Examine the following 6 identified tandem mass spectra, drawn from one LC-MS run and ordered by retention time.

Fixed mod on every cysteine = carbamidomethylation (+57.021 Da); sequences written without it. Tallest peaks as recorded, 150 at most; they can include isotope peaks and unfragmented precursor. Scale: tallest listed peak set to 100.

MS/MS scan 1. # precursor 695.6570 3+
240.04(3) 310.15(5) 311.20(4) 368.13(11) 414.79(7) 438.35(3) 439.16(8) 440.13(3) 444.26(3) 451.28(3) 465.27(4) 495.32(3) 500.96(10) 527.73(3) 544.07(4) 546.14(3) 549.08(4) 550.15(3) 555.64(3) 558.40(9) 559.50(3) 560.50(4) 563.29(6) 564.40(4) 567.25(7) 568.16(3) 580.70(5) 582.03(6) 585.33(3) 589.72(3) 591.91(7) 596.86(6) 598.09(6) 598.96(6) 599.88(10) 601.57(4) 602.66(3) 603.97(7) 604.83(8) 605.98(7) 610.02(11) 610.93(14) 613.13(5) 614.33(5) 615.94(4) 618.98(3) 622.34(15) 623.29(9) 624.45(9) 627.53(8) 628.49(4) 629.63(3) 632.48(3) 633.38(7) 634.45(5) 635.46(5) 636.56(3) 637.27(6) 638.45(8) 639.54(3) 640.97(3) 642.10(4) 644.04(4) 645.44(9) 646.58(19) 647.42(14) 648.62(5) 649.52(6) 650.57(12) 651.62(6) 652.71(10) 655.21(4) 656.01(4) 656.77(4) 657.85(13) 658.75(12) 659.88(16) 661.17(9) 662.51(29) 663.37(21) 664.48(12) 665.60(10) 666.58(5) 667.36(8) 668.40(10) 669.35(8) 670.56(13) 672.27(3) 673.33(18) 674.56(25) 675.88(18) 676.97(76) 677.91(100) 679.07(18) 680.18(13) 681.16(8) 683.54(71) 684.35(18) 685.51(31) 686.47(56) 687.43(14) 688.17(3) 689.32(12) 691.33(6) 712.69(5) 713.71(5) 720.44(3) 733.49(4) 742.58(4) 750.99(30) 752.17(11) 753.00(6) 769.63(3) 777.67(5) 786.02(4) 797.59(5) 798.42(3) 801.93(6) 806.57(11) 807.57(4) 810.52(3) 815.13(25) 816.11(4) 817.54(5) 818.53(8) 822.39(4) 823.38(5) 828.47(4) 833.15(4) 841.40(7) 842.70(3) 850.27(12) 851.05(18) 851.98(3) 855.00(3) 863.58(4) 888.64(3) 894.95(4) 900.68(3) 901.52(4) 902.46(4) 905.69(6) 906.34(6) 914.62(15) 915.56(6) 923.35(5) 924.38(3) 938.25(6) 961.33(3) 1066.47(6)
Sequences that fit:
1. QQQAQEQQDATHGAGPSFR selected as M+1 - very strong
Elemental formula: C85H130N30O32
Backbone bonds with an ion: 10 of 18
Protein match: Guanylate cyclase domain-containing protein (CHLRE_02g146450v5, A0A2K3E3R2)
Protein positions: 1549-1567
Peak annotations: {"563.29": "y5+", "691.33": "y7+", "828.47": "y8+", "558.40": "y11++", "622.34": "y12++", "686.47": "y13++", "750.99": "y14++", "815.13": "y15++", "850.27": "y16++", "914.62": "y17++", "673.33": "y7-H2O+", "368.13": "b3-NH3+", "439.16": "b4-NH3+", "500.96": "y10++ or y14+++", "440.13": "b4-NH3+ isotope"}

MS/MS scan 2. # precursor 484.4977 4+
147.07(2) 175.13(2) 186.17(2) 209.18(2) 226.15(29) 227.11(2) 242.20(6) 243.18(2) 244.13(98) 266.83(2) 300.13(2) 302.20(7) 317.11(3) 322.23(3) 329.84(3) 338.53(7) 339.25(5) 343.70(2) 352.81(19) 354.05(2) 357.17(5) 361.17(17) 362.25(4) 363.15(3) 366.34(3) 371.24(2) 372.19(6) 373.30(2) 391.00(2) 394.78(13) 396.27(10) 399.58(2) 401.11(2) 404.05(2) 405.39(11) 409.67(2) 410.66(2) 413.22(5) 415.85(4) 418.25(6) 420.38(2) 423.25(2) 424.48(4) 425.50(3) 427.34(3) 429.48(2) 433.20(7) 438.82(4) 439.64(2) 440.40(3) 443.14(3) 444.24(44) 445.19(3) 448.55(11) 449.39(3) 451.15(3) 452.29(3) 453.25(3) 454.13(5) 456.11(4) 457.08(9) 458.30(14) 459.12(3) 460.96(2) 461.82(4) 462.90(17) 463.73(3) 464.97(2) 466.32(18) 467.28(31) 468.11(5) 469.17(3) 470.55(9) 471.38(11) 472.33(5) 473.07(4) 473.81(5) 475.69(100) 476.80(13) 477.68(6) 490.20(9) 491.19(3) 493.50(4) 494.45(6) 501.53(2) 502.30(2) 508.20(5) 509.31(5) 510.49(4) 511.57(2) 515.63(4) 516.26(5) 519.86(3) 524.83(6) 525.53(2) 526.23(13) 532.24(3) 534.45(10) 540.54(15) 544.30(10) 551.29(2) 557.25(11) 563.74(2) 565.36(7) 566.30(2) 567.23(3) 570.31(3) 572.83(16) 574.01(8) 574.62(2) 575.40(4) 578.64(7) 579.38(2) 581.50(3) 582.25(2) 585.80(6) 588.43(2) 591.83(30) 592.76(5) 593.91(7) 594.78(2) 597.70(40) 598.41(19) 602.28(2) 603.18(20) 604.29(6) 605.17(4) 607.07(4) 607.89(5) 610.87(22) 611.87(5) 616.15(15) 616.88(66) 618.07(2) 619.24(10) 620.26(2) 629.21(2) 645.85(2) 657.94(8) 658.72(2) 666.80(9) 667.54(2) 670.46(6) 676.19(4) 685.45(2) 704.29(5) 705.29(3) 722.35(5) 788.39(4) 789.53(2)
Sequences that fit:
1. SGGDHLHSGTVVGKLEGER - very strong
Elemental formula: C80H131N27O29
Backbone bonds with an ion: 13 of 18
Protein match: Ribulose bisphosphate carboxylase large chain (rbcL, P00877)
Protein positions: 321-339
Peak annotations: {"361.17": "y3+", "490.20": "y4+", "394.78": "y7++", "444.24": "y8++", "544.30": "y10++", "572.83": "y11++", "457.08": "y13+++", "540.54": "y15+++", "597.70": "y17+++", "317.11": "b4+", "454.13": "b5+", "567.23": "b6+", "704.29": "b7+", "352.81": "b7++", "475.69": "b10++", "666.80": "b14++", "466.32": "b10-H2O++", "657.94": "b14-H2O++", "603.18": "y5+ or b13++", "362.25": "y3+ isotope", "491.19": "y4+ isotope"}

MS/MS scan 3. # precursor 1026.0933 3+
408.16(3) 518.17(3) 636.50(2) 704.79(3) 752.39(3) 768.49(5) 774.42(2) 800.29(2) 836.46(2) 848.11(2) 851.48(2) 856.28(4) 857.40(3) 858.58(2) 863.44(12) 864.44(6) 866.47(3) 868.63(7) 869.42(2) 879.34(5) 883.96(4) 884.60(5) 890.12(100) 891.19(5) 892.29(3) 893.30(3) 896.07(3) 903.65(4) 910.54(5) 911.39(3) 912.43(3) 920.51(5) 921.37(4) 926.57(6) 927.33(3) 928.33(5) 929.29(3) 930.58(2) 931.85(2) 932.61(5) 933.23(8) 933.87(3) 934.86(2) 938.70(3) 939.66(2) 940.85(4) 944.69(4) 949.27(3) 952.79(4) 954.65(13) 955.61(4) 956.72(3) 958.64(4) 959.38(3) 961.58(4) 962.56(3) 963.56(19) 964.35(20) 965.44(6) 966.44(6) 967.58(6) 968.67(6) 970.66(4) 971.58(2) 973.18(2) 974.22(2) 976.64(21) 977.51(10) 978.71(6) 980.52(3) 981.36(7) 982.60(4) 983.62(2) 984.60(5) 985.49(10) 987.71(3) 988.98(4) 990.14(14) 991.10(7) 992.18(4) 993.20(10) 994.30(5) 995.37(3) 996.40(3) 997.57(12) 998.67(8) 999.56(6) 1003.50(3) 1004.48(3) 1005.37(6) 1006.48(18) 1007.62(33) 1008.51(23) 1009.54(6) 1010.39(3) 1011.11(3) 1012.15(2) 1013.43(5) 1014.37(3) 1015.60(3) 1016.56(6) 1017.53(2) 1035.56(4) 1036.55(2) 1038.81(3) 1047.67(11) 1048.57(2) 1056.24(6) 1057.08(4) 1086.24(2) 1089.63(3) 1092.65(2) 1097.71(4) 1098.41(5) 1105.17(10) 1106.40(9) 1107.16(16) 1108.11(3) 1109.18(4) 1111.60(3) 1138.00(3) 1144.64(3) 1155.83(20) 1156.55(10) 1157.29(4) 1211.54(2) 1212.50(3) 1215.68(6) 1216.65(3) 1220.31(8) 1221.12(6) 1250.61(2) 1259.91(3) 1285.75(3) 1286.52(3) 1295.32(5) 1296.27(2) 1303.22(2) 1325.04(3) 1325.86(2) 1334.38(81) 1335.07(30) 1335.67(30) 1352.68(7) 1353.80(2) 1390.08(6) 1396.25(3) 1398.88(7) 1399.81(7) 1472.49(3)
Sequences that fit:
1. MFEPMETDDAGDEAGAEAATPETM(+15.99)TERR selected as M+2 - very strong
Elemental formula: C123H192N34O52S3
Backbone bonds with an ion: 8 of 27
Protein match: Uncharacterized protein (CHLRE_16g657550v5, A0A2K3CTA4)
Protein positions: 167-194
Peak annotations: {"1035.56": "y8+", "954.65": "y18++", "990.14": "y19++", "1047.67": "y20++", "1105.17": "y21++", "1155.83": "y22++", "1220.31": "y23++", "1334.38": "y25++", "408.16": "b3+", "981.36": "b8+", "890.12": "b17-H2O++ or y25+++", "1036.55": "y8+ isotope"}

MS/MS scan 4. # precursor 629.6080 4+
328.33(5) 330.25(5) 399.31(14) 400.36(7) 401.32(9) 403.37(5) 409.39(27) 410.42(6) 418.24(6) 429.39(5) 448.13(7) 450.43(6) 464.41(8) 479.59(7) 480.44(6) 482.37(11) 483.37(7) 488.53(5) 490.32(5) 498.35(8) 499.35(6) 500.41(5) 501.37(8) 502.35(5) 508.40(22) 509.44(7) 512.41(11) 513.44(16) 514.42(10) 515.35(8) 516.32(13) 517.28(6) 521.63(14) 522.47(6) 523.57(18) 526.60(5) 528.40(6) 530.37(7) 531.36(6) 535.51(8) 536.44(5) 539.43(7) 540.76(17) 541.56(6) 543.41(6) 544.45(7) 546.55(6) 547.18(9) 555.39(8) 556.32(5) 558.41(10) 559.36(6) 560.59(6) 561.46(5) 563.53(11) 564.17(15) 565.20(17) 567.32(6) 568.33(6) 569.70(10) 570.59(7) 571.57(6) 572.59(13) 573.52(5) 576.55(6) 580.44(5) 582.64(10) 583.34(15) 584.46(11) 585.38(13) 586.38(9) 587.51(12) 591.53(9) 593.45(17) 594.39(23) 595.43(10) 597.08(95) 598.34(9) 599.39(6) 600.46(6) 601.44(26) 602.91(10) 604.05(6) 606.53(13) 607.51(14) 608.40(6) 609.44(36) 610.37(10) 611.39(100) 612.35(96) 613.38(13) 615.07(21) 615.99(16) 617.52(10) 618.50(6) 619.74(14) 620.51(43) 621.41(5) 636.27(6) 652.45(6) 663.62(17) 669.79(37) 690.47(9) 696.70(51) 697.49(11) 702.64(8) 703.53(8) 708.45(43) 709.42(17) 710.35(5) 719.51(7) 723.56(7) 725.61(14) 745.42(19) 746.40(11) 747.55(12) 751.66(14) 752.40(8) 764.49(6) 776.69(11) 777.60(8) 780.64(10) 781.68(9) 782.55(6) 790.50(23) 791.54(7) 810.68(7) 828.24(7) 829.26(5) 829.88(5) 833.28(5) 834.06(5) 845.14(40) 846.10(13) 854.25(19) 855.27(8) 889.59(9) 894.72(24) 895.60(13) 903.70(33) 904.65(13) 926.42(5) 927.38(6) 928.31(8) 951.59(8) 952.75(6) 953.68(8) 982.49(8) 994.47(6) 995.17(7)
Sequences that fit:
1. TKYEELKPSLLFLGSVVTVFSR selected as M+2 - very strong
Elemental formula: C118H189N27O33
Backbone bonds with an ion: 9 of 21
Protein match: Nucleoside diphosphate kinase (CHLRE_12g558700v5, A8JGW5)
Protein positions: 50-71
Peak annotations: {"409.39": "y3+", "508.40": "y4+", "609.44": "y5+", "708.45": "y6+", "951.59": "y9+", "606.53": "y11++", "764.49": "b6+", "725.61": "b12++", "854.25": "b15++", "903.70": "b16++", "669.79": "b18+++", "690.47": "y6-H2O+", "790.50": "y7-NH3+", "845.14": "b15-H2O++", "894.72": "y8+ or b16-H2O++", "410.42": "y3+ isotope", "509.44": "y4+ isotope", "610.37": "y5+ isotope", "709.42": "y6+ isotope", "791.54": "y7-NH3+ isotope"}

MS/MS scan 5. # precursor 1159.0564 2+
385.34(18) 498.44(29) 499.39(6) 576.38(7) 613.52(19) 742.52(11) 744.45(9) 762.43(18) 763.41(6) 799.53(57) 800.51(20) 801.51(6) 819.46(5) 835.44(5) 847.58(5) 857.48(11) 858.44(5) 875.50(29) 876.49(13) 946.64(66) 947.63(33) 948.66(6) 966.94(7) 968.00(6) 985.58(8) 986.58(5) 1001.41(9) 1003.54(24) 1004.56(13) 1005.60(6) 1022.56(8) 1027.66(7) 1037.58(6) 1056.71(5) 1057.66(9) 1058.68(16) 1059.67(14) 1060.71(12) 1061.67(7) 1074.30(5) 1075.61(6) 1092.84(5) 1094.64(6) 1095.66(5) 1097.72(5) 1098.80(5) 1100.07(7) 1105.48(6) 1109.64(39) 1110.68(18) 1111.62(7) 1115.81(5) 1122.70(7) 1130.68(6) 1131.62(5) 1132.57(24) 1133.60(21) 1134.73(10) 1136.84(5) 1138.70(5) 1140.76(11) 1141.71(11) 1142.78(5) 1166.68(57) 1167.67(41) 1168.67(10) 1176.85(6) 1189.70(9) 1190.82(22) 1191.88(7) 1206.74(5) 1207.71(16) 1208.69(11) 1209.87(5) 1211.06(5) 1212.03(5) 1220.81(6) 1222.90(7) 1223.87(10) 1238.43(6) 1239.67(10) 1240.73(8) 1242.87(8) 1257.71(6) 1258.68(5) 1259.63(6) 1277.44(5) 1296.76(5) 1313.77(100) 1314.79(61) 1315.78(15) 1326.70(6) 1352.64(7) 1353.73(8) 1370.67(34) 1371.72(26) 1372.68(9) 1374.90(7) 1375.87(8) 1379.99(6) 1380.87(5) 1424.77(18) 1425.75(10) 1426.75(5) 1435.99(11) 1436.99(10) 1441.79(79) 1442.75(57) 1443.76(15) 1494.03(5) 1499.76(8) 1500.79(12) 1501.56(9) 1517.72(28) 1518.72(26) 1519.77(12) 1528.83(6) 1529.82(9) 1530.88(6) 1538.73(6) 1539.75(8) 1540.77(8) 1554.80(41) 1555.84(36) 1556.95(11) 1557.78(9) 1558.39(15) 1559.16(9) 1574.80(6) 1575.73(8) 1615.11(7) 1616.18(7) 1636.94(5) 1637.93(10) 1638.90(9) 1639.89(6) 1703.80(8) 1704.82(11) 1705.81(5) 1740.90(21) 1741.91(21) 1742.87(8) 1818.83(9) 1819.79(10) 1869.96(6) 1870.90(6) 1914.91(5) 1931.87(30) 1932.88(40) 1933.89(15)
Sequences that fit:
1. SDIMEWLQFGYFGEDLPIR selected as M+1 - very strong
Elemental formula: C108H154N24O31S
Backbone bonds with an ion: 14 of 18
Protein match: GYF domain-containing protein (CHLRE_04g225350v5, A0A2K3DUJ0)
Protein positions: 405-423
Peak annotations: {"385.34": "y3+", "498.44": "y4+", "613.52": "y5+", "742.52": "y6+", "799.53": "y7+", "946.64": "y8+", "1109.64": "y9+", "1166.68": "y10+", "1313.77": "y11+", "1441.79": "y12+", "1554.80": "y13+", "1740.90": "y14+", "1869.96": "y15+", "1057.66": "y17++", "576.38": "b5+", "762.43": "b6+", "875.50": "b7+", "1003.54": "b8+", "1207.71": "b10+", "1370.67": "b11+", "1517.72": "b12+", "1574.80": "b13+", "1703.80": "b14+", "1818.83": "b15+", "1931.87": "b16+", "1296.76": "y11-NH3+", "1424.77": "y12-NH3+", "744.45": "b6-H2O+", "857.48": "b7-H2O+", "985.58": "b8-H2O+", "1132.57": "b9-H2O+", "1189.70": "b10-H2O+", "1352.64": "b11-H2O+", "1353.73": "b11-NH3+", "1499.76": "b12-H2O+", "1500.79": "b12-NH3+", "1914.91": "b16-NH3+", "847.58": "a7+", "499.39": "y4+ isotope", "763.41": "b6+ isotope", "800.51": "y7+ isotope", "876.49": "b7+ isotope", "947.63": "y8+ isotope", "1004.56": "b8+ isotope", "1110.68": "y9+ isotope", "1167.67": "y10+ isotope", "1208.69": "b10+ isotope", "1314.79": "y11+ isotope", "1371.72": "b11+ isotope", "1425.75": "y12-NH3+ isotope", "1442.75": "y12+ isotope", "1518.72": "b12+ isotope", "1555.84": "y13+ isotope", "1741.91": "y14+ isotope", "1819.79": "b15+ isotope", "1870.90": "y15+ isotope", "1932.88": "b16+ isotope"}

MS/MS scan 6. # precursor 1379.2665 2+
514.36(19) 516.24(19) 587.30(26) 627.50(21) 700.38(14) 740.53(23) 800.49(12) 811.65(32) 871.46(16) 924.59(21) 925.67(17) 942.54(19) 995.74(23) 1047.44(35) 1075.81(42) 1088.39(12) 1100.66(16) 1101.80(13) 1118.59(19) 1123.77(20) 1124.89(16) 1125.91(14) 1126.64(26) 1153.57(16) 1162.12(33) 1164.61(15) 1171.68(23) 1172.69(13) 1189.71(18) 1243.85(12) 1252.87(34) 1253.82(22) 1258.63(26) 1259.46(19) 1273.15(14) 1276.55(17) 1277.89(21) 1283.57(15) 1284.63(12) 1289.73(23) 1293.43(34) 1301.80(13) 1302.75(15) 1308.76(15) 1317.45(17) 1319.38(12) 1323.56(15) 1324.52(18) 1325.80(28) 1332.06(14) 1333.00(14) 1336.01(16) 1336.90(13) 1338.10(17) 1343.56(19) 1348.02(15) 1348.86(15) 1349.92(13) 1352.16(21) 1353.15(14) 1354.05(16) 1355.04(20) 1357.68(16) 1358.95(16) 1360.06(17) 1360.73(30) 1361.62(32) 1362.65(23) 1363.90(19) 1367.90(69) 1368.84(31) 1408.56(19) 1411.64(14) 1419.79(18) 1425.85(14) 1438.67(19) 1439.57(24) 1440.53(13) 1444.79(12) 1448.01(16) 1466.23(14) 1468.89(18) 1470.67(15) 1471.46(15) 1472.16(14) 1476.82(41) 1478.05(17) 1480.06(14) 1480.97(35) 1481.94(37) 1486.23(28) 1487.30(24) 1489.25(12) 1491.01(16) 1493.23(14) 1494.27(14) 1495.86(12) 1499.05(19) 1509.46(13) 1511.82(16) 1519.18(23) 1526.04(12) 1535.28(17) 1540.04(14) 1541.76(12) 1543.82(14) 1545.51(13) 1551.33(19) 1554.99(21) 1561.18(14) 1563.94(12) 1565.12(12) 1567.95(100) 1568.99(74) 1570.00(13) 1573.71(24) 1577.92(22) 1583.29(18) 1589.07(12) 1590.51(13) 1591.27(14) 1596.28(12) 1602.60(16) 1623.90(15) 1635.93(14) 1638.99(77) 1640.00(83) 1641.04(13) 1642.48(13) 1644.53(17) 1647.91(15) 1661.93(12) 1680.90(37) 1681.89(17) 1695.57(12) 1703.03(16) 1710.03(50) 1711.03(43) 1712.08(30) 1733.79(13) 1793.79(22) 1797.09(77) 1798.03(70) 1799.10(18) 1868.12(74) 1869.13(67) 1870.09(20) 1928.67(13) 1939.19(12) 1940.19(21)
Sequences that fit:
1. TAYVATGPGAASAASLDEQALALLLLLR selected as M+1 - very strong
Elemental formula: C123H206N32O39
Backbone bonds with an ion: 18 of 27
Peak annotations: {"514.36": "y4+", "627.50": "y5+", "740.53": "y6+", "811.65": "y7+", "924.59": "y8+", "995.74": "y9+", "1123.77": "y10+", "1252.87": "y11+", "1367.90": "y12+", "1480.97": "y13+", "1567.95": "y14+", "1638.99": "y15+", "1710.03": "y16+", "1797.09": "y17+", "1868.12": "y18+", "1939.19": "y19+", "1075.81": "y22++", "1162.12": "y24++", "1118.59": "b13+", "1189.71": "b14+", "800.49": "b9-H2O+", "871.46": "b10-H2O+", "942.54": "b11-H2O+", "1100.66": "b13-H2O+", "1258.63": "b15-H2O+", "1047.44": "b12+ or y21++", "1101.80": "b13-H2O+ isotope", "1124.89": "y10+ isotope", "1253.82": "y11+ isotope", "1259.46": "b15-H2O+ isotope", "1368.84": "y12+ isotope", "1481.94": "y13+ isotope", "1568.99": "y14+ isotope", "1640.00": "y15+ isotope", "1711.03": "y16+ isotope", "1798.03": "y17+ isotope", "1869.13": "y18+ isotope"}

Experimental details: The specimen is from Chlamydomonas reinhardtii. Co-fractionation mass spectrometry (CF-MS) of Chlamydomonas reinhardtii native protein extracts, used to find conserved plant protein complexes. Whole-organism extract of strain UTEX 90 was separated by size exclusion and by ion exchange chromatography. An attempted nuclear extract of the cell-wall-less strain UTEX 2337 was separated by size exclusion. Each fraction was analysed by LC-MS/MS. The sample: run type: fraction series; material: whole cells; fraction: 50. Digestion of the proteins employed trypsin. Dissociation method: CID. Fragments were measured at unit resolution, so match them within 0.5 m/z.